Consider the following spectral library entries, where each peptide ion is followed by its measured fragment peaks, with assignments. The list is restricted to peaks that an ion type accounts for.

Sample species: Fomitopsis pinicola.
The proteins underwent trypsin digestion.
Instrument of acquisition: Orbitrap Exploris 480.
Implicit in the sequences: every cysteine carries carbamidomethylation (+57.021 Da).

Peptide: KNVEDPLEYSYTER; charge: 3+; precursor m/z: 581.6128
136.076 ... 100 <Imm-Y>
175.118 ... 15 <y1>
405.213 ... 9 <y3>
568.271 ... 19 <y4>
586.285 ... 29 <b5>
655.311 ... 27 <y5>
683.341 ... 14 <b6>
796.424 ... 12 <b7>
818.370 ... 20 <y6>
947.414 ... 17 <y7>
Reliability: 99%